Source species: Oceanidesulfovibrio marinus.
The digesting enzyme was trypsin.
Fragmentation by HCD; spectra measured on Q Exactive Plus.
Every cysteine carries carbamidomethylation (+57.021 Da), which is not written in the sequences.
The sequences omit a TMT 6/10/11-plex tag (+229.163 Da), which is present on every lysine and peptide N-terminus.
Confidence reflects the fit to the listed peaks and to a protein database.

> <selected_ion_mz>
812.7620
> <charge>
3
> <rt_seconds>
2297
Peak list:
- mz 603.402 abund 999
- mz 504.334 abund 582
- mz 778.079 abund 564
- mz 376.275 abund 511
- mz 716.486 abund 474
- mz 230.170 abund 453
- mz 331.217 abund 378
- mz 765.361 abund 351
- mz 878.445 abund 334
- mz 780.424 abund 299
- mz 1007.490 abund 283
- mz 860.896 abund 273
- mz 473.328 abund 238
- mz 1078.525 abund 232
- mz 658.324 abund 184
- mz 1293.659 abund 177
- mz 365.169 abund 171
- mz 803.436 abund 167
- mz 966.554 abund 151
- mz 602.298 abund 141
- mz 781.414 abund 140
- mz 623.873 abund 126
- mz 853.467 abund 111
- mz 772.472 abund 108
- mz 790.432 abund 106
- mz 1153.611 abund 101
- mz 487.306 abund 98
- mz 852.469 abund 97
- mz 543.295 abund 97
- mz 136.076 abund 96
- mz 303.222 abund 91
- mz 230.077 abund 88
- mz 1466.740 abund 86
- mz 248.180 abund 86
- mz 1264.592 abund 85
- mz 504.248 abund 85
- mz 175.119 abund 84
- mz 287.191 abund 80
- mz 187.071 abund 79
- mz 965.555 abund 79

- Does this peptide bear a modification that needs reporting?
  No modification to report.

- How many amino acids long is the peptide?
  Number of residues: 18.

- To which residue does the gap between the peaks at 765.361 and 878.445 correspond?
  Gap 113.084: leucine or isoleucine (L/I), residue mass 113.084.

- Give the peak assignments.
  376.275: y1 +K, 504.334: y2 +Q, 603.402: y3 +V, 716.486: y4 +I, 602.298: b4, 765.361: b5 +Y, 878.445: b6 +I, 1007.490: b7 +E, 1078.525: b8 +A, 1264.592: b10 +GE, 487.306: y2-NH3, 331.217: a1, 187.071: int(GE), 230.077: int(ND), 136.076: imm(Y), 230.170: intact tag

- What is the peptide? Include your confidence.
  EDGAYIEAGENDNLIVQK
P(correct): 99%

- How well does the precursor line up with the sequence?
  Using the theoretical m/z of 812.7601, one obtains an error of +2.3 ppm.

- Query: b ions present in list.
  b4, b5, b6, b7, b8 and b10.

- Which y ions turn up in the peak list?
  y1, y2, y3 and y4.

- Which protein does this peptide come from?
  Phosphate ABC transporter substrate-binding protein (DQK91_08895, A0A6P1ZLP6), residues 217 to 234.